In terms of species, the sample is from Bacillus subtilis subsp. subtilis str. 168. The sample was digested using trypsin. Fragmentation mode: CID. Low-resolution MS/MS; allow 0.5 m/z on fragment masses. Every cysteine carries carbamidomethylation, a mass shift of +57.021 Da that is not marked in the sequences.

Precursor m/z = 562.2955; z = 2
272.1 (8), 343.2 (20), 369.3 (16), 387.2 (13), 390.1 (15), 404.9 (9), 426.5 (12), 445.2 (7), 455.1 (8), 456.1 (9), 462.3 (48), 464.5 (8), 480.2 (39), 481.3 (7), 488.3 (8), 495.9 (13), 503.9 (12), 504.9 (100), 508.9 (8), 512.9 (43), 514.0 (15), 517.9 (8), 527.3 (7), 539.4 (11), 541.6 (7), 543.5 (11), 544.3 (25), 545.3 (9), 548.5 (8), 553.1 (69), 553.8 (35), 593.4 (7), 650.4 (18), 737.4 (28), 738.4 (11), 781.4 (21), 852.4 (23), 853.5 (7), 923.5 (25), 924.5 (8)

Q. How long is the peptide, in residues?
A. Residue count: 11.

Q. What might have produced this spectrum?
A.
1. VTADSGIHARP [near certain, 99%]

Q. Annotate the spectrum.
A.
| m/z | ion |
|---|---|
| 272.1 | y2 or b3 |
| 343.2 | y3 |
| 369.3 | y7++ or b4-H2O |
| 387.2 | b4 |
| 462.3 | y4-H2O or y9++ |
| 480.2 | y4 |
| 481.3 | y4 isotope |
| 503.9 | y10-H2O++ |
| 504.9 | b10++ |
| 512.9 | y10++ |
| 553.1 | precursor-H2O++ |
| 593.4 | y5 |
| 650.4 | y6 |
| 737.4 | y7 |
| 738.4 | y7 isotope |
| 781.4 | b8 |
| 852.4 | y8 or b9 |
| 923.5 | y9 |
| 924.5 | y9 isotope |

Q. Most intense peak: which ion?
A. Peak m/z 504.9 -> b10++: the first 10 residues (VTADSGIHAR), charge 2+.